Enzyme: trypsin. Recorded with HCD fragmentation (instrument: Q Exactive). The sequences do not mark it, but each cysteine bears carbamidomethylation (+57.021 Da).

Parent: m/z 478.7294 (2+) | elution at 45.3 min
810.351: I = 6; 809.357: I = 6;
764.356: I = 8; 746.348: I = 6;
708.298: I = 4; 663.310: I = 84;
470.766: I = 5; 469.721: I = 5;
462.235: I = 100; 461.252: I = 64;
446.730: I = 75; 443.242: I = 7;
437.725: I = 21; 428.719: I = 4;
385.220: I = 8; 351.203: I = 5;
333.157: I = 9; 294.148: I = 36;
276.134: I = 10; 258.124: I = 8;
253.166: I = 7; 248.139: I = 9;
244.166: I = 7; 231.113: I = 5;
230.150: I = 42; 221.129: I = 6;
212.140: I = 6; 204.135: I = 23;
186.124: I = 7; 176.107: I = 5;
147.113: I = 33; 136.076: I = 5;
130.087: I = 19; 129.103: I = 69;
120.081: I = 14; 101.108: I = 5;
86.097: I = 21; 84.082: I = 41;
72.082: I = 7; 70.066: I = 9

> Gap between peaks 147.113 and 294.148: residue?
The gap is 147.035, which matches methionine (M) with oxidation, residue mass 147.035.

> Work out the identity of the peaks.
y_1 = 147.113 | y_2 = 294.148 | b_3 = 385.220 | b_5 = 663.310 | b_6 = 810.351 | y_1-H2O = 129.103 | y_1-NH3 = 130.087 | y_2-CH4SO = 230.150 | b_2-NH3 = 253.166 | b_6-CH4SO = 746.348 | p-CH4SO++ = 446.730 | p-H2O++ = 469.721 | immonium K-NH3 = 84.082 | immonium L/I = 86.097 | immonium K = 101.108 | immonium Y = 136.076

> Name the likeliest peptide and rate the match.
IRDYDM(ox)K (98%)

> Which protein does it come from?
RNA polymerase II-associated protein 1 (PAF1, P38351), residues 272 to 278.